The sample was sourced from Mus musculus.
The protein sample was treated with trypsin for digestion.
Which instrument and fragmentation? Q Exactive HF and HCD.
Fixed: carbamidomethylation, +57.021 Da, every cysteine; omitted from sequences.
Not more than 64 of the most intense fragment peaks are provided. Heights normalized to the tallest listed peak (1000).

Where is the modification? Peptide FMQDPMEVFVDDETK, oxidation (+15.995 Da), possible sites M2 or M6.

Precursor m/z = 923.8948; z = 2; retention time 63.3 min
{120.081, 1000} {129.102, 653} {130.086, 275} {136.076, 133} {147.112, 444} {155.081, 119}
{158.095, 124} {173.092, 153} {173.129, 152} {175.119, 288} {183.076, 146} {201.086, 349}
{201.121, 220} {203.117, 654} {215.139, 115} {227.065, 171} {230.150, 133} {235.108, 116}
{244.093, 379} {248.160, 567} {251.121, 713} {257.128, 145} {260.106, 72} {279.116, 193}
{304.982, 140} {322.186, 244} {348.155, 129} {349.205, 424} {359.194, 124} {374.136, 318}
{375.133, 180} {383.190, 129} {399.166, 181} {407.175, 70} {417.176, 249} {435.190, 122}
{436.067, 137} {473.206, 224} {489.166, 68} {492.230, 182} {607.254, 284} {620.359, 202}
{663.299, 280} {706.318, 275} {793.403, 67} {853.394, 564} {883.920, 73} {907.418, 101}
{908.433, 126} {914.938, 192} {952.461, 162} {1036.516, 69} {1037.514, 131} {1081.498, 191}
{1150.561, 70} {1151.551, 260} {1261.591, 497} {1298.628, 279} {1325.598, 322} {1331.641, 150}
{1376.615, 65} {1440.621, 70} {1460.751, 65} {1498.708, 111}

Placement on M6 fits b2 at 279.116, y11++ at 663.299 and y11 at 1325.598; placement on M2 does not. With the modification at M6, the peptide reads FMQDPM[+15.9949]EVFVDDETK.

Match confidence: 0.99
Annotation:
| m/z | ion |
|---|---|
| 120.081 | Imm-F |
| 251.121 | a2 |
| 129.102 | y1-H2O |
| 248.160 | y2 |
| 853.394 | y7 |
| 1261.591 | y11-CH4SO |
| 147.112 | y1 |
| 1325.598 | y11 |
| 374.136 | internal PM[+15.9949]E |
| 607.254 | y5 |
| 663.299 | y11++ |
| 706.318 | y6 |
| 130.086 | y1-NH3 |
| 473.206 | internal PM[+15.9949]EV |
| 279.116 | b2 |
| 1081.498 | y9 |
| 492.230 | y4 |
| 375.133 | internal MQD |
| 952.461 | y8 |
| 230.150 | y2-H2O |
| 359.194 | y3-H2O |
| 407.175 | b3 |
| 1440.621 | y12 |
| 489.166 | internal DPM[+15.9949]E |
| 1376.615 | y12-CH4SO |
Probably mixed in: EAFSLFDKDGDGTITTK, charge 2, m/z 922.95; its peaks: b2 201.086, b3 348.155, y3 349.205, b4 435.190, y6 620.359, y11 1150.561